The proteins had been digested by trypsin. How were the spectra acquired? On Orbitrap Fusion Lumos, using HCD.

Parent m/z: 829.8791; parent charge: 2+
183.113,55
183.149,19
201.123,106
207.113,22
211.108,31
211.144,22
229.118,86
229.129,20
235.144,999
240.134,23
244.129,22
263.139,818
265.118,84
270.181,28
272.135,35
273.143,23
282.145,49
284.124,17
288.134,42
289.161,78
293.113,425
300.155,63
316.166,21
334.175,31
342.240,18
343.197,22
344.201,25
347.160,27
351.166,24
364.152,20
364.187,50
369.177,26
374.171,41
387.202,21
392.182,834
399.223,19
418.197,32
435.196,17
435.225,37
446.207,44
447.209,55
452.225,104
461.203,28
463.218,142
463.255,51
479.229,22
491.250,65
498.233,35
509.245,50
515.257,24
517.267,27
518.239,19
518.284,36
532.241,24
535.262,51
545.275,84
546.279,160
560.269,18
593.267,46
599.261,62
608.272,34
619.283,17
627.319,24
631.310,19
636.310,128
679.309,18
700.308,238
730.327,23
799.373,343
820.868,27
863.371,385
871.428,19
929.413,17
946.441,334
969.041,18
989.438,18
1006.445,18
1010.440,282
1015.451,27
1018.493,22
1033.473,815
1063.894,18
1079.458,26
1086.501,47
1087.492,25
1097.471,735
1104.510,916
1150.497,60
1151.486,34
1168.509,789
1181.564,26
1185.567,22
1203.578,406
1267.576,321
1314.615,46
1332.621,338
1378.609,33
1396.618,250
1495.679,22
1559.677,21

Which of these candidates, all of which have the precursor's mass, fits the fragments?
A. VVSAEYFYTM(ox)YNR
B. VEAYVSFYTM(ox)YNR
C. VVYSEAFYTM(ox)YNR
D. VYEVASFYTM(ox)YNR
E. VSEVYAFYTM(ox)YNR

Candidate D.

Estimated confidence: 0.99
Ions assigned: y2 at 289.16, y3 at 452.23, y4 at 599.26, y5 at 700.31, y6 at 863.37, y7 at 1010.44, y8 at 1097.47, y9 at 1168.51, y10 at 1267.58, y11 at 1396.62, y12 at 1559.68, b2 at 263.14, b3 at 392.18, b4 at 491.25, y2-NH3 at 272.14, y3-NH3 at 435.20, y4-CH4SO at 535.26, y5-CH4SO at 636.31, y6-CH4SO at 799.37, y7-CH4SO at 946.44, y8-CH4SO at 1033.47, y8-H2O at 1079.46, y9-CH4SO at 1104.51, y9-H2O at 1150.50, y9-NH3 at 1151.49, y10-CH4SO at 1203.58, y11-CH4SO at 1332.62, y11-H2O at 1378.61, y12-CH4SO at 1495.68, b3-H2O at 374.17, b6-H2O at 631.31, a2 at 235.14, a3 at 364.19, a4 at 463.26, precursor-H2O^2 at 820.87, internal-EV-CO at 201.12, internal-EV-H2O at 211.11, internal-EV at 229.12, internal-YT at 265.12, internal-EVA-H2O at 282.15, internal-YE at 293.11, internal-EVA at 300.16, internal-YEVA at 463.22